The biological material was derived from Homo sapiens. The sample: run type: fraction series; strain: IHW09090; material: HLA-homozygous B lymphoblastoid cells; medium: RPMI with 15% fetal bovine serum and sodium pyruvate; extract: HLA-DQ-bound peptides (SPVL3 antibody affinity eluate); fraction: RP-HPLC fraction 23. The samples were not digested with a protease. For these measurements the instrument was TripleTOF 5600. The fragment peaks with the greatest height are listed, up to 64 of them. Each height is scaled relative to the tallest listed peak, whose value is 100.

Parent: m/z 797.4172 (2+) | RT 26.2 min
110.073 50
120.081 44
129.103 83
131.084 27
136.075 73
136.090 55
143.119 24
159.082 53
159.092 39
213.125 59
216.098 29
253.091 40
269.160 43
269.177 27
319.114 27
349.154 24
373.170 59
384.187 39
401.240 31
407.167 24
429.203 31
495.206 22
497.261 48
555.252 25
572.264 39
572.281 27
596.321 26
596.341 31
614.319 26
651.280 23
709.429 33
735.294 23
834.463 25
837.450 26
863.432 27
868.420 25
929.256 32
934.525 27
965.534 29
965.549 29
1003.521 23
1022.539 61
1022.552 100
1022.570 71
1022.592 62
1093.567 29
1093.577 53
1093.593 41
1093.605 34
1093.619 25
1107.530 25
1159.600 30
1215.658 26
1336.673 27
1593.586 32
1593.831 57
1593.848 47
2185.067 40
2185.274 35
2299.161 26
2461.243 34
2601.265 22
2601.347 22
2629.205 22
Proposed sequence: SAVDQAGGAQIVIDHL
Estimated confidence: confident
Theoretical neutral mass: 1592.8158 Da | Backbone bonds with an ion: 9 of 15 | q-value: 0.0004 | Source protein: Rap1 GTPase-GDP dissociation stimulator 1 (RAP1GDS1, P52306) | Taxon: Homo sapiens | Precursor neutral mass: 1592.820 Da | Stretches of unproven order: S1-V3, G8-Q10, V12-I13, H15-L16
Explained peaks:
110.073: H immonium
131.084: a2
269.160: y2
373.170: b4
384.187: y3
555.252: b6-NH3
572.264: b6
596.341: y5
709.429: y6
965.534: y9
1022.570: y10
1093.605: y11
1336.673: y13